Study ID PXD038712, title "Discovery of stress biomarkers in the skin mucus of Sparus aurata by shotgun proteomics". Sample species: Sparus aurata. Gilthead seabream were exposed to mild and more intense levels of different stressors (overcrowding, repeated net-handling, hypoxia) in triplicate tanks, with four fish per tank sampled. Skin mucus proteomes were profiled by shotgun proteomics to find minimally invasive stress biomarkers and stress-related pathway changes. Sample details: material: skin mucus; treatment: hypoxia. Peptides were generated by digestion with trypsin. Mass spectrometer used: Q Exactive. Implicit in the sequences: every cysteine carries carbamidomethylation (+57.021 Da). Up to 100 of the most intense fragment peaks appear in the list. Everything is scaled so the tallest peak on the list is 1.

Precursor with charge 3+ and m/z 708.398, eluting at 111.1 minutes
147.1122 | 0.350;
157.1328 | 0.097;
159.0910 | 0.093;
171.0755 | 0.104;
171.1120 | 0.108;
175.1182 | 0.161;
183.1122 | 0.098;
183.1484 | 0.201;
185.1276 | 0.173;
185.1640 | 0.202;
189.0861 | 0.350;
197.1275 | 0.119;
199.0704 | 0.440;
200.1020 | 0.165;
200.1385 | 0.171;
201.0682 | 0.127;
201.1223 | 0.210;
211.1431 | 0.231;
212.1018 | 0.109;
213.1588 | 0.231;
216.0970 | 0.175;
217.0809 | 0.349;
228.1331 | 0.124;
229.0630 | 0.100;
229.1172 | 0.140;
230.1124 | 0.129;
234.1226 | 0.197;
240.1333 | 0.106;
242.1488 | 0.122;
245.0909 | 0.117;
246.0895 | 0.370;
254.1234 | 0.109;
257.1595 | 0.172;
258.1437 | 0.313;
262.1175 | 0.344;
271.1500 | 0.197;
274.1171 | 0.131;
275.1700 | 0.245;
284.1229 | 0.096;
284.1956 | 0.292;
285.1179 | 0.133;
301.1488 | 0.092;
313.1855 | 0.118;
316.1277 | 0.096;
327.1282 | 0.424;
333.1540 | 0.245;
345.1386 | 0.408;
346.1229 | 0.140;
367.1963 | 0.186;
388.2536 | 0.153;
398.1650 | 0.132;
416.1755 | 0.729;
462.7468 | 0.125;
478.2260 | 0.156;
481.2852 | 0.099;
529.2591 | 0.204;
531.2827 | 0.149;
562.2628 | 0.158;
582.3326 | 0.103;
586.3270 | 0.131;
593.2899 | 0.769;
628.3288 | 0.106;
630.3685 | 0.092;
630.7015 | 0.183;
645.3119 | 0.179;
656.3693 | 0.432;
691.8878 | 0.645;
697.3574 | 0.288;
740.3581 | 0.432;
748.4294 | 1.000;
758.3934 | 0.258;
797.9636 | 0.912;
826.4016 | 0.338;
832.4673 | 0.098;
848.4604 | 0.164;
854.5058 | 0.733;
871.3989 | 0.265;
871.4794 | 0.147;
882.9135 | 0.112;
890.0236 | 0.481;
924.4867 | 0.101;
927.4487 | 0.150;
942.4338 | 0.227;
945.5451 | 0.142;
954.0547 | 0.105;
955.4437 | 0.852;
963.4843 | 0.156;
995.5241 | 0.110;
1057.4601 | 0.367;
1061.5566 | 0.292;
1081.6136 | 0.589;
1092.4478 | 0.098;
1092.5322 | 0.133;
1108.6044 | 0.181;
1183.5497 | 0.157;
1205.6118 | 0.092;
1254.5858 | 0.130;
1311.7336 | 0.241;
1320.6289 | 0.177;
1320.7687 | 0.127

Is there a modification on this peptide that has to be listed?
No, there is none to report.

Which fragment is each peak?
| m/z | ion |
|---|---|
| 147.1122 | y1 |
| 189.0861 | a2 |
| 199.0704 | b2-H2O |
| 217.0809 | b2 |
| 257.1595 | y2-H2O |
| 258.1437 | y2-NH3 |
| 275.1700 | y2 |
| 284.1956 | int(ALV) |
| 301.1488 | int(TQA) |
| 313.1855 | int(QAL) |
| 327.1282 | b3-H2O |
| 345.1386 | b3 |
| 388.2536 | y3 |
| 398.1650 | b4-H2O |
| 416.1755 | b4 |
| 529.2591 | b5 |
| 628.3288 | b6 |
| 656.3693 | y11 2+ |
| 691.8878 | y12 2+ |
| 748.4294 | y13 2+ |
| 797.9636 | y14 2+ |
| 854.5058 | y15 2+ |
| 890.0236 | y16 2+ |
| 945.5451 | y17-NH3 2+ |
| 954.0547 | y17 2+ |
| 1311.7336 | y11 |

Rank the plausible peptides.
#1 DTQALVLAPTRELAQQIQK (99%)

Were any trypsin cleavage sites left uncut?
The peptide has 1, after R11.